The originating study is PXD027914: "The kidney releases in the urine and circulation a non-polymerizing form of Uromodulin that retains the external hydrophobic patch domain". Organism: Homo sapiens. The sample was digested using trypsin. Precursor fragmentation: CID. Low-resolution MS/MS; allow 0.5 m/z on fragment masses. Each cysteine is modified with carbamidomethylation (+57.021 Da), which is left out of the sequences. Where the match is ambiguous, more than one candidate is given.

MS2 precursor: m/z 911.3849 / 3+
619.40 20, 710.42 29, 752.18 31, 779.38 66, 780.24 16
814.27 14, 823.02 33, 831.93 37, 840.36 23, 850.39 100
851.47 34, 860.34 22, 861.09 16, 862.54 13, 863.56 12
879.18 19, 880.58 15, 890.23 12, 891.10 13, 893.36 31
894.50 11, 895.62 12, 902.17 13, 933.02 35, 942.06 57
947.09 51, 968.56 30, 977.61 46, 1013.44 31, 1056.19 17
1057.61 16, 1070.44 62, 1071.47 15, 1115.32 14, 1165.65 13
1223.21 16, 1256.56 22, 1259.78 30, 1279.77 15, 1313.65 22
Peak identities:
| m/z | ion |
|---|---|
| 850.39 | y7 |
| 779.38 | y6 |
| 1070.44 | y9 |
| 942.06 | b15^2+ |
| 947.09 | y16^2+ |
| 977.61 | b16^2+ |
| 831.93 | b13^2+ |
| 933.02 | b15-18^2+ |
| 851.47 | y7 13C |
| 823.02 | b13-18^2+ |
| 1013.44 | y8 |
| 1259.78 | y20^2+ |
| 968.56 | b16-18^2+ or a7 |
| 710.42 | y12^2+ |
| 840.36 | b6 |
| 1313.65 | b10 |
| 1256.56 | y11 |
| 619.40 | y5 |
| 1056.19 | y17^2+ |
| 1057.61 | b17^2+ |
| 1223.21 | b20^2+ |
| 780.24 | y6 13C |
| 1279.77 | b21^2+ |
| 1071.47 | y9 13C |
| 1115.32 | b18^2+ |
| 1165.65 | b19^2+ |
Best hit: TLDEYW[+31.9898]RSTEYGEGYACDTDLR (confidence 85%)
Elemental formula: C116H166N30O45S
Precursor error: -0.6 ppm
Intensity explained: 78%
Bond coverage: 14 of 21
Protein: Uromodulin (UMOD, P07911)
Position in protein: 179-200
Measured neutral mass: 2731.133 Da
Order taken from the database: T1-L2, D3-Y5, R7-E10, G12-E13